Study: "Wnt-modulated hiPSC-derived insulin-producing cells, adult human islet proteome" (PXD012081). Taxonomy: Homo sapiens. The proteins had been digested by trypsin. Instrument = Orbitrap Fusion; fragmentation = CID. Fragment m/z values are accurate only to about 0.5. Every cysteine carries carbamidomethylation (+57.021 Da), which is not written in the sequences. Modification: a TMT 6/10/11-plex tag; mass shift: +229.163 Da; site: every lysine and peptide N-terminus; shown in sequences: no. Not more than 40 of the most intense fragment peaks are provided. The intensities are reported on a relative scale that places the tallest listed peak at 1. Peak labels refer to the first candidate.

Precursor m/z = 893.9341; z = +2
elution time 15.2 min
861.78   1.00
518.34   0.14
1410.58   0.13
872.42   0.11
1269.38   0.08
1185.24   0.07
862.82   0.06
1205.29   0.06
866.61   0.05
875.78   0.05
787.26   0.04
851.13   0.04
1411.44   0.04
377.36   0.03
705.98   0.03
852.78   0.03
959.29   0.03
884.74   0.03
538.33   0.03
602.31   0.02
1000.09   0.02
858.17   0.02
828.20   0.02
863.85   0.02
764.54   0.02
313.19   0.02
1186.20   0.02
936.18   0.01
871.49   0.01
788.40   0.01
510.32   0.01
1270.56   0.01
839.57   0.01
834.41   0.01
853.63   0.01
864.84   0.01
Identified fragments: y(6) at 518.34, y(9) at 787.26, y(11) at 959.29, y(13) at 1185.24, y(16) at 1410.58, y(16)++ at 705.98, b(4) at 602.31, b(11) at 1269.38, parent-H2O++ at 884.74, y(9) isotope at 788.40, y(13) isotope at 1186.20, b(11) isotope at 1270.56, y(16) isotope at 1411.44
Assignment: M(ox)PGAPETAPGDGAGASR
Conf.: 90%
PTMs: oxidation on M1
Calculated monoisotopic mass: 1785.8519 Da
Error: +1.0 ppm
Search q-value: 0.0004